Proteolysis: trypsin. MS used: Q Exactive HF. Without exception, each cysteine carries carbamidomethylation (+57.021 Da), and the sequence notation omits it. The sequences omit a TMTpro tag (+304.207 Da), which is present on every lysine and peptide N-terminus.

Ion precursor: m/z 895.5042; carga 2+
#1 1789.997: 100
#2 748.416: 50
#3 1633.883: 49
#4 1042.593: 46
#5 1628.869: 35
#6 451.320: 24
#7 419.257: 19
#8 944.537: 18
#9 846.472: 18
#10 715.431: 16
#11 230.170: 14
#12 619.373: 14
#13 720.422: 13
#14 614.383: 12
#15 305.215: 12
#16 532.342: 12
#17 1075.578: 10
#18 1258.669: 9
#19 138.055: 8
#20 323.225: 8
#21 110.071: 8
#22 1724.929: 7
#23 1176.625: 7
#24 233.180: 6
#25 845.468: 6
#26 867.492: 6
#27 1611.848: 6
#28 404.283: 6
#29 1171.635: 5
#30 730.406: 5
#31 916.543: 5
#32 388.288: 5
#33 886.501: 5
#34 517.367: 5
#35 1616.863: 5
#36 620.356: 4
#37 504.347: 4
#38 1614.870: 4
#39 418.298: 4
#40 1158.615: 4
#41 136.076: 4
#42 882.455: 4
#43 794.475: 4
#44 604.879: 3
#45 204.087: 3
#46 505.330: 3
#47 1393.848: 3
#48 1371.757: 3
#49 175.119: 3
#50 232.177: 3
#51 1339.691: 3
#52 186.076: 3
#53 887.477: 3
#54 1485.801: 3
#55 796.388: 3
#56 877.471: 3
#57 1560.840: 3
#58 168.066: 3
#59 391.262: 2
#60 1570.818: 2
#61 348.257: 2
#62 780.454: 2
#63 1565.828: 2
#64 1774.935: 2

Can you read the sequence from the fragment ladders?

The precursor m/z of 895.5042 at charge 2+ translates to a neutral mass of 1788.994 Da.

y series, read from the C-terminus, starting from water plus a proton (19.018):
y1 451.320: +432.302 = K(+304.21)
y2 614.383: +163.063 = Y
y3 715.431: +101.048 = T
y4 846.472: +131.041 = M
y6 1042.593: +196.121 = tentatively P + V, order unknown
y7 1171.635: +129.042 = E
y8 1258.669: +87.034 = S
y9 1371.757: +113.088 = L/I
MH+ minus the last y ion: 418.24 = N with the terminal +304.21

b ladder, starting at 1.007 for a proton, read from the N-terminus:
b1 419.257: +418.250 = N with the terminal +304.21
b2 532.342: +113.085 = L/I
b3 619.373: +87.031 = S
b4 748.416: +129.043 = E
b5 845.468: +97.052 = P
b6 944.537: +99.069 = V
b7 1075.578: +131.041 = M
b8 1176.625: +101.047 = T
b9 1339.691: +163.066 = Y
MH+ less water exceeds the last b ion by 432.30, corresponding to K(+304.21)

Peptide match NLSEPVMTYK; calc. mass 1788.994 Da. Note that the steps do not separate L from I.

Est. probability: 99%
Interpreted peaks:
1789.997 parent
748.416 b_4
1042.593 y_6
451.320 y_1
419.257 b_1
944.537 b_6
846.472 y_4
715.431 y_3
619.373 b_3
720.422 a_4
614.383 y_2
305.215 intact tag
532.342 b_2
1075.578 b_7
1258.669 y_8
1176.625 b_8
845.468 b_5
1171.635 y_7
730.406 b_4-H2O
916.543 a_6
886.501 parent-H2O^2+
504.347 a_2
1158.615 b_8-H2O
136.076 immonium Y
1371.757 y_9
1339.691 b_9
391.262 a_1